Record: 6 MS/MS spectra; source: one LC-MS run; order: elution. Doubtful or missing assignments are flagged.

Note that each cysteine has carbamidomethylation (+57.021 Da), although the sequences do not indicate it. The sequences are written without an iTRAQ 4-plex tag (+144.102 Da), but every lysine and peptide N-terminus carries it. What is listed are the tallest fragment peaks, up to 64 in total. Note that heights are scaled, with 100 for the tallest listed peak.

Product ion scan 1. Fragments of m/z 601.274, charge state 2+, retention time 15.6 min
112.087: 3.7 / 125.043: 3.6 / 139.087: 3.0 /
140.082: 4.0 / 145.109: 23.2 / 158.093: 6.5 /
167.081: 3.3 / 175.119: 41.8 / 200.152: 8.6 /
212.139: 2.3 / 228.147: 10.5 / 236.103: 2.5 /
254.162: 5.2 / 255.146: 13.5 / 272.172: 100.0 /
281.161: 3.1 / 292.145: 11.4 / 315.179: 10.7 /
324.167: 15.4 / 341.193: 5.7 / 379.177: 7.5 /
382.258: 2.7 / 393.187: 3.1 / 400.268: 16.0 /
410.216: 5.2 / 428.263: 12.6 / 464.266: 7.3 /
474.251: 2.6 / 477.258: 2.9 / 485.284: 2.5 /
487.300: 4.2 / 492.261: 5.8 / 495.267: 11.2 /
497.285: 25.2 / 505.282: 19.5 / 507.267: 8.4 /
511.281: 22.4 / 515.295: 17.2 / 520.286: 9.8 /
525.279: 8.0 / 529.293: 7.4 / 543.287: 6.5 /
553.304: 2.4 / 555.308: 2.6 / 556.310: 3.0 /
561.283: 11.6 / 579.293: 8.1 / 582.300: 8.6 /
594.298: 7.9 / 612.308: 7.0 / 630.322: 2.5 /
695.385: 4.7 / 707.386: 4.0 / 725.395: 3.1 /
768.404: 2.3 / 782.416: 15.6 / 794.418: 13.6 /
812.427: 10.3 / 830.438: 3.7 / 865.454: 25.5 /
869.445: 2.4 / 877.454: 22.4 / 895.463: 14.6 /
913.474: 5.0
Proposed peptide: M[Oxidation]SLSPSS[Phospho]PR
Probability: 85%
Runners-up: M[Oxidation]SLS[Phospho]PSSPR (10%)
Calculated mass: 1200.5332 Da
Protein match: Ankyrin repeat and LEM domain-containing protein 2 (ANKLE2, Q86XL3)
Protein positions: 801-809
Protein's organism: Homo sapiens
Annotated peaks (first sequence): 175.119 is y1 +R; 272.172 is y2 +P; 292.145 is b1 +M[Oxidation]; 379.177 is b2 +S; 492.261 is b3 +L; 579.293 is b4 +S; 158.093 is y1-NH3; 254.162 is y2-H2O; 255.146 is y2-NH3; 341.193 is y3-H3PO4; 525.279 is y5-H3PO4; 612.308 is y6-H3PO4; 725.395 is y7-H3PO4; 812.427 is y8-H3PO4; 315.179 is b2-CH4SO; 428.263 is b3-CH4SO; 474.251 is b3-H2O; 515.295 is b4-CH4SO; 561.283 is b4-H2O; 464.266 is a3; 112.087 is imm R-NH3; 145.109 is intact tag

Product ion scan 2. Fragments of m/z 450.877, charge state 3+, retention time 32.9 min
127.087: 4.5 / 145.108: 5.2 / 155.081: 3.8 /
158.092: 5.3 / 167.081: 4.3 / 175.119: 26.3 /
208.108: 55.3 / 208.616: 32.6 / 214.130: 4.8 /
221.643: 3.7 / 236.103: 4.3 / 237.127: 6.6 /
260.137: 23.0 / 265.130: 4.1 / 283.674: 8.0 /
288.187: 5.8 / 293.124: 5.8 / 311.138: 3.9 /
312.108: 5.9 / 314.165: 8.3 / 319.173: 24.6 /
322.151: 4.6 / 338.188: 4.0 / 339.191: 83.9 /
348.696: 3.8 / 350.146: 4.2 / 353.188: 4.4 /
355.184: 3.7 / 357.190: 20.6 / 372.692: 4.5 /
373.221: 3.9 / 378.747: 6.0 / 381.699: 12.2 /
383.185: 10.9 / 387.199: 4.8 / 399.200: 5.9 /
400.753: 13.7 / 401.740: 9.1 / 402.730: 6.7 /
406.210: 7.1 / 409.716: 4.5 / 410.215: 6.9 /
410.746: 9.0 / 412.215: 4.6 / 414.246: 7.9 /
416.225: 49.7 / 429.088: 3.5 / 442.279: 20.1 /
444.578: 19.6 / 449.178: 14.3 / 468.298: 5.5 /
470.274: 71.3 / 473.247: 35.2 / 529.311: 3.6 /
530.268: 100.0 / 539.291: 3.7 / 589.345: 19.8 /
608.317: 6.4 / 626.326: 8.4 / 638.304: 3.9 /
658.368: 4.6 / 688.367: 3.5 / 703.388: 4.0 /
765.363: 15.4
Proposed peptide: DPLSS[Phospho]PGGPGSR
Probability: 75%
Runners-up: DPLS[Phospho]SPGGPGSR (25%)
Protein match: Echinoderm microtubule-associated protein-like 3 (EML3, Q32P44)
Protein positions: 194-205
Protein's organism: Homo sapiens
Annotated peaks (first sequence): 175.119 is y1 +R; 319.173 is y3 +GS; 416.225 is y4 +P; 208.616 is y4²⁺; 473.247 is y5 +G; 237.127 is y5²⁺; 530.268 is y6 +G; 314.165 is y7²⁺ +P; 260.137 is b1 +D; 357.190 is b2 +P; 470.274 is b3 +L; 158.092 is y1-NH3; 399.200 is y4-NH3; 539.291 is b4-H2O; 626.326 is b5-H3PO4; 442.279 is a3; 127.087 is internal PG-CO; 155.081 is internal PG; 145.108 is intact tag

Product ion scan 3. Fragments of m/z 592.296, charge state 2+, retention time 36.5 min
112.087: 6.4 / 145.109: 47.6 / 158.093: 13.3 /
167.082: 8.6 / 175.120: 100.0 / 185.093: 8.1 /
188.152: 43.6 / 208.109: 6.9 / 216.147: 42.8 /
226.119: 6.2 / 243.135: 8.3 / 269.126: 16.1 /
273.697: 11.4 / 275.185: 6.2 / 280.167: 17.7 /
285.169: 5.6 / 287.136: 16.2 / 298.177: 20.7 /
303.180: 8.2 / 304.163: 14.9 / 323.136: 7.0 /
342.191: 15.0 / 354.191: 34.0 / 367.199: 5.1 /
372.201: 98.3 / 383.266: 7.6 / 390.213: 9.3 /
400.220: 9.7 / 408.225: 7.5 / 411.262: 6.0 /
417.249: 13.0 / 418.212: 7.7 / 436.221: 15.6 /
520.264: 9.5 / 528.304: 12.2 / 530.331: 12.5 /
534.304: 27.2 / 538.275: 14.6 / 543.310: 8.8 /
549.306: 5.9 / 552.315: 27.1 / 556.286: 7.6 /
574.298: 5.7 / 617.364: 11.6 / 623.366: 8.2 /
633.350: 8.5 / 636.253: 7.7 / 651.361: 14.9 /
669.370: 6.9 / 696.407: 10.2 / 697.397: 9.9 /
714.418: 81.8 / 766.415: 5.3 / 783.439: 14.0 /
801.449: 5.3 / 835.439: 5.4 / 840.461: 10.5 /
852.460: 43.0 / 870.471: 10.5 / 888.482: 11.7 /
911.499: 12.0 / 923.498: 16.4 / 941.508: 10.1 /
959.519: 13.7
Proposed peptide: ASS[Phospho]PSLIER
Probability: 95%
Runners-up: none in contention
Calculated mass: 1182.5768 Da
Protein match: Uncharacterized protein C1orf226 (C1orf226, A1L170)
Protein positions: 221-229
Protein's organism: Homo sapiens
Annotated peaks: 175.120 is y1 +R; 304.163 is y2 +E; 417.249 is y3 +I; 530.331 is y4 +L; 617.364 is y5 +S; 714.418 is y6 +P; 216.147 is b1 +A; 303.180 is b2 +S; 158.093 is y1-NH3; 287.136 is y2-NH3; 400.220 is y3-NH3; 696.407 is y6-H2O; 697.397 is y6-NH3; 783.439 is y7-H3PO4; 870.471 is y8-H3PO4; 285.169 is b2-H2O; 372.201 is b3-H3PO4; 556.286 is b5-H3PO4; 636.253 is b5-H2O; 669.370 is b6-H3PO4; 911.499 is b8-H3PO4; 188.152 is a1; 275.185 is a2; 543.310 is precursor-H3PO4²⁺; 167.082 is internal PS-H2O; 185.093 is internal PS; 243.135 is internal IE; 280.167 is internal PSL-H2O; 298.177 is internal PSL; 411.262 is internal PSLI; 112.087 is imm R-NH3; 145.109 is intact tag

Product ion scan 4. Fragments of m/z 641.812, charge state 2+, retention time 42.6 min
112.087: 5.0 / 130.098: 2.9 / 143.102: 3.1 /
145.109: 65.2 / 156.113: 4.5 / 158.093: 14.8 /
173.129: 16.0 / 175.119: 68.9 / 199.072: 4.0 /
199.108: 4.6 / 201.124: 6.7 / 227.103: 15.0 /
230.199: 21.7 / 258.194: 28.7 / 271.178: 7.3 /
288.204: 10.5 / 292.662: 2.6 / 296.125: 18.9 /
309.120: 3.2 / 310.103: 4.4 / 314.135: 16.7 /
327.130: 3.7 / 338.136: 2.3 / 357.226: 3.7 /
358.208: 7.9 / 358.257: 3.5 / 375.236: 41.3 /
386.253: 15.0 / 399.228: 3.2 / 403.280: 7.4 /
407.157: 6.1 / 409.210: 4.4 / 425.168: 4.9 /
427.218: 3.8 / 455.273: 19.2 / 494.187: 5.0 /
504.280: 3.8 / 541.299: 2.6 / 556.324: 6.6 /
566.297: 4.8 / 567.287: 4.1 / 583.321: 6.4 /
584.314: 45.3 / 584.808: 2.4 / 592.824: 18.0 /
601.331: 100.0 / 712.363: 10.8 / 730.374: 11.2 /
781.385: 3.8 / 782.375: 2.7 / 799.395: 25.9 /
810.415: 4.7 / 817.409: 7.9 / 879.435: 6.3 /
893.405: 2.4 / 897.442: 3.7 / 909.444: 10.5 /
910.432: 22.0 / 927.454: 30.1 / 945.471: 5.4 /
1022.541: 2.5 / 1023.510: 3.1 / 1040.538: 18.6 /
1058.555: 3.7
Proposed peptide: LQS[Phospho]EPESIR
Probability: 99%
Runners-up: none in contention
Calculated mass: 1281.6088 Da
Protein match: Clathrin light chain A (CLTA, P09496)
Protein positions: 103-111
Protein's organism: Homo sapiens
Annotated peaks: 175.119 is y1 +R; 288.204 is y2 +I; 375.236 is y3 +S; 504.280 is y4 +E; 601.331 is y5 +P; 730.374 is y6 +E; 258.194 is b1 +L; 386.253 is b2 +Q; 158.093 is y1-NH3; 271.178 is y2-NH3; 357.226 is y3-H2O; 358.208 is y3-NH3; 583.321 is y5-H2O; 712.363 is y6-H2O; 799.395 is y7-H3PO4; 927.454 is y8-H3PO4; 455.273 is b3-H3PO4; 584.314 is b4-H3PO4; 810.415 is b6-H3PO4; 897.442 is b7-H3PO4; 230.199 is a1; 358.257 is a2; 592.824 is precursor-H3PO4²⁺; 173.129 is internal SI-CO; 199.108 is internal EP-CO; 201.124 is internal SI; 227.103 is internal EP; 296.125 is internal PES-H2O; 314.135 is internal PES; 427.218 is internal PESI; 112.087 is imm R-NH3; 145.109 is intact tag

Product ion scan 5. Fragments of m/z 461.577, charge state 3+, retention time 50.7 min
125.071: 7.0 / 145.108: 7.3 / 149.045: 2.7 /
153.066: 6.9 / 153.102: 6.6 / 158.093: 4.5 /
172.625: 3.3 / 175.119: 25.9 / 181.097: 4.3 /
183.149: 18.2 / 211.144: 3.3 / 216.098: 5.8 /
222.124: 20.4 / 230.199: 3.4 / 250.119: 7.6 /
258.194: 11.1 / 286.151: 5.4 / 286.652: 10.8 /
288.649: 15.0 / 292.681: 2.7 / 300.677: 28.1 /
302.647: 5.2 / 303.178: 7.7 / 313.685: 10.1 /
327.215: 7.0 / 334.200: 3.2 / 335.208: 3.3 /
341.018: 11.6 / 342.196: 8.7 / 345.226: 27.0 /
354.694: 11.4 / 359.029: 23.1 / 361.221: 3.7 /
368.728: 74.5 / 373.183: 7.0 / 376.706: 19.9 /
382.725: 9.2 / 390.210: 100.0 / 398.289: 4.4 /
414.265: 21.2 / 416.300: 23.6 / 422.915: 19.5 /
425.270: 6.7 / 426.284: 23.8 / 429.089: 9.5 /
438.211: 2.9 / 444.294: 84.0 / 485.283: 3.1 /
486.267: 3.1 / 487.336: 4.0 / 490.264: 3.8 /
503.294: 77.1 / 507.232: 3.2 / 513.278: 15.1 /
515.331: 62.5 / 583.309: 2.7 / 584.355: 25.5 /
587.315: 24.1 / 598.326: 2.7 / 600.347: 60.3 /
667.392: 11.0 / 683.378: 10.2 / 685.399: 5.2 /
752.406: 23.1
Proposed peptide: LSVAST[Phospho]PISQR
Probability: 85%
Runners-up: LSVAS[Phospho]TPISQR (10%)
Calculated mass: 1381.7088 Da
Protein match: Nucleolar and spindle-associated protein 1 (NUSAP1, Q9BXS6)
Protein positions: 239-249
Protein's organism: Homo sapiens
Annotated peaks (first sequence): 175.119 is y1 +R; 303.178 is y2 +Q; 390.210 is y3 +S; 503.294 is y4 +I; 600.347 is y5 +P; 300.677 is y5²⁺; 258.194 is b1 +L; 345.226 is b2 +S; 444.294 is b3 +V; 515.331 is b4 +A; 158.093 is y1-NH3; 286.151 is y2-NH3; 373.183 is y3-NH3; 485.283 is y4-H2O; 486.267 is y4-NH3; 683.378 is y6-H3PO4; 342.196 is y6-H3PO4²⁺; 327.215 is b2-H2O; 426.284 is b3-H2O; 584.355 is b5-H2O; 685.399 is b6-H3PO4; 230.199 is a1; 416.300 is a3; 487.336 is a4; 183.149 is internal PI-CO; 211.144 is internal PI; 216.098 is internal SQ; 145.108 is intact tag

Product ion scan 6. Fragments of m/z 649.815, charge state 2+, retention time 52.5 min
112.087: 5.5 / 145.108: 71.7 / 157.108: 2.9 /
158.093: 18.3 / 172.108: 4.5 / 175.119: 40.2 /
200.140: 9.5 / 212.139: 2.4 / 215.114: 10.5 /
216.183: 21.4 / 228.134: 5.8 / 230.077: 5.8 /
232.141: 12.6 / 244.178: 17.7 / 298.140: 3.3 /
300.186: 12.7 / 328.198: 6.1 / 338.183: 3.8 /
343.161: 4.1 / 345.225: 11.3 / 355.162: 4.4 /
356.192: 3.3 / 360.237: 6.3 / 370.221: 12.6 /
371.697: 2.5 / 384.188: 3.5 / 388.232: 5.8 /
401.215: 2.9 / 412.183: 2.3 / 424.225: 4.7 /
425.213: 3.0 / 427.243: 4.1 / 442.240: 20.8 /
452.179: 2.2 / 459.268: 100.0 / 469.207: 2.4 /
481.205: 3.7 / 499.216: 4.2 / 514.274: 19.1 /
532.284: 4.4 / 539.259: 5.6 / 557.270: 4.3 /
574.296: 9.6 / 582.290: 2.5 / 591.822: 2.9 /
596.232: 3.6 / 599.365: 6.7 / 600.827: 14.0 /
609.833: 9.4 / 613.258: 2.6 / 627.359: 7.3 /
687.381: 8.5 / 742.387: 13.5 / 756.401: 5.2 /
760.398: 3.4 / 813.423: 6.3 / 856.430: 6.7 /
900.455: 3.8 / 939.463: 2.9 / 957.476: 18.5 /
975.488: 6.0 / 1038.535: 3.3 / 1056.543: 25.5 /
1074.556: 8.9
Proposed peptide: VGSGS[Phospho]LDNLGR
Probability: 95%
Runners-up: none in contention
Calculated mass: 1297.6149 Da
Protein match: Liprin-alpha-1 (PPFIA1, Q13136)
Protein positions: 664-674
Protein's organism: Homo sapiens
Annotated peaks: 175.119 is y1 +R; 232.141 is y2 +G; 345.225 is y3 +L; 459.268 is y4 +N; 574.296 is y5 +D; 687.381 is y6 +L; 244.178 is b1 +V; 388.232 is b3 +GS; 157.108 is y1-H2O; 158.093 is y1-NH3; 215.114 is y2-NH3; 328.198 is y3-NH3; 442.240 is y4-NH3; 557.270 is y5-NH3; 756.401 is y7-H3PO4; 813.423 is y8-H3PO4; 900.455 is y9-H3PO4; 957.476 is y10-H3PO4; 370.221 is b3-H2O; 427.243 is b4-H2O; 514.274 is b5-H3PO4; 627.359 is b6-H3PO4; 742.387 is b7-H3PO4; 856.430 is b8-H3PO4; 216.183 is a1; 360.237 is a3; 600.827 is precursor-H3PO4²⁺; 200.140 is internal NL-CO; 228.134 is internal NL; 230.077 is internal DN; 343.161 is internal LDN; 112.087 is imm R-NH3; 145.108 is intact tag

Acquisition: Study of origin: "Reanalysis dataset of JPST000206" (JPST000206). Sample source (organism): Homo sapiens. Quantitative phosphoproteomics comparing a metastatic clone of the colorectal cancer cell line HCT116 with its non-metastatic parent clone. Sample conditions: strain: HCT116; material: cells; extract: IMAC phosphopeptide enrichment; itraq mix: metastatic clone (116, 117) and non-metastatic parent clone (114, 115). Protease for the digest: trypsin. Tandem mass spectra were obtained on LTQ Orbitrap Velos.